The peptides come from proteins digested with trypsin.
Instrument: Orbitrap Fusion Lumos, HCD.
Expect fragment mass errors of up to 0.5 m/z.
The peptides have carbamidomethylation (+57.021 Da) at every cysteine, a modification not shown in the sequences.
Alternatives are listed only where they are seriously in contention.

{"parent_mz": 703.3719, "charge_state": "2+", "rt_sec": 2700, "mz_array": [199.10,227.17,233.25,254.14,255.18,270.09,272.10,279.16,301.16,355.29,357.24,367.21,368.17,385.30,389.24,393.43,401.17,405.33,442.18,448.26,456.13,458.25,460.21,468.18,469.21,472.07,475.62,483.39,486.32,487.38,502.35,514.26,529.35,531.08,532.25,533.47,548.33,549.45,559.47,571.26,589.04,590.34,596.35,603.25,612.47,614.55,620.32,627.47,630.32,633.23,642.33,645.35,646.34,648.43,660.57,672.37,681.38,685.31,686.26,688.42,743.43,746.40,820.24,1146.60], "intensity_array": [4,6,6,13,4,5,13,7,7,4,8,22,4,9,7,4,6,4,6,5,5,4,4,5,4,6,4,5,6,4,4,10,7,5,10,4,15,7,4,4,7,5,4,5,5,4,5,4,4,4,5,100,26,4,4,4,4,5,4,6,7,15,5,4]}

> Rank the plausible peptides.
ASLIFGATPPGDFL (very high, 99%)

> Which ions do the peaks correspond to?
b3-H2O+ = 254.14, b3+ = 272.10, y2+ = 279.16, a4+ = 357.24, b4-H2O+ = 367.21, b4-H2O+ 13C = 368.17, b4+ = 385.30, b5-H2O+ = 514.26, b5+ = 532.25, y5+ = 548.33, y5+ 13C = 549.45, b6-H2O+ = 571.26, b7-H2O+ = 642.33, y6+ = 645.35, y6+ 13C = 646.34, b7+ = 660.57, b8-H2O+ = 743.43, y7+ = 746.40